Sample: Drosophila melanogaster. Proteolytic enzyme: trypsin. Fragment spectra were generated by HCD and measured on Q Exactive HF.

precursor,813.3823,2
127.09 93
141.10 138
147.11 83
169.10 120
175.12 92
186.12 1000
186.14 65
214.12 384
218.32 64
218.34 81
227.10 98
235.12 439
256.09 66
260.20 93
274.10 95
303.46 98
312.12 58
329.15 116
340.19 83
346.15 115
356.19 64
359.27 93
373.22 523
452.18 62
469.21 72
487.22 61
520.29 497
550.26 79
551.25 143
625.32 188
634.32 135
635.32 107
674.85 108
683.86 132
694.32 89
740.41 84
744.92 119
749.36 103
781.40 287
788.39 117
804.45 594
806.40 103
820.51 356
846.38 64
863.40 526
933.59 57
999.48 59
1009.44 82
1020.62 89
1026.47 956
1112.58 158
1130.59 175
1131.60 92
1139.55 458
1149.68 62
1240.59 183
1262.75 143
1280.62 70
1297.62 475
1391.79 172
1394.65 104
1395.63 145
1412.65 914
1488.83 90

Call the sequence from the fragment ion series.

Given a precursor m/z of 813.3823 and a charge of 2+, the neutral mass equals 1624.750 Da.

In the y series, reading runs from the C-terminus and begins at water plus a proton (19.018):
y1 175.12: +156.10 = R
y3 373.22: +198.10 = maybe P + T; order not shown
y4 520.29: +147.07 = F
y5 635.32: +115.03 = D
y6 749.36: +114.04 = N
y7 863.40: +114.04 = N
y8 1026.47: +163.07 = Y
y9 1139.55: +113.08 = L/I
y10 1240.59: +101.04 = T
y11 1297.62: +57.03 = G
y12 1412.65: +115.03 = D
How far from the last y ion to MH+? 213.11 = maybe G + R, or N + V; order not shown

Reading the b ions from the N-terminus, with a proton (1.007) as the start:
b2 214.12: +213.11 = maybe G + R, or N + V; order not shown
b3 329.15: +115.03 = D
b5 487.22: +158.07 = maybe A + S, or G + T; order not shown

The steps fix (213.11 Da)DGTLYNNDF(198.10 Da)R, where a mass stands for residues that they leave open. Each L may be isoleucine.

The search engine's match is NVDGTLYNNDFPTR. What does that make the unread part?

213.11 Da is NV, whose residues add up to 213.111.
198.10 Da is PT, whose residues add up to 198.100.
Calculated mass 1624.748 Da; observed 1624.750 Da.

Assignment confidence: 99%
Fragment assignments:
* 186.12 = a2
* 1026.47 = y8
* 1412.65 = y12
* 863.40 = y7
* 373.22 = y3
* 520.29 = y4
* 1297.62 = y11
* 1139.55 = y9
* 214.12 = b2
* 1240.59 = y10
* 1395.63 = y12-NH3
* 329.15 = b3
* 635.32 = y5
* 1394.65 = y12-H2O
* 749.36 = y6
* 274.10 = DGT internal
* 175.12 = y1
* 1009.44 = y8-NH3
* 256.09 = DGT-H2O internal
* 356.19 = y3-NH3
* 846.38 = y7-NH3
* 487.22 = b5
* 312.12 = b3-NH3
Probable co-eluting peptide: HPELESIPNLHVIK, 2+, precursor 813.45. Ions: y1 147.11, b2 235.12, y2 260.20, y3 359.27, b7 806.40, y7 820.51, y8 933.59, y9 1020.62, b10 1130.59, y11 1262.75, y12 1391.79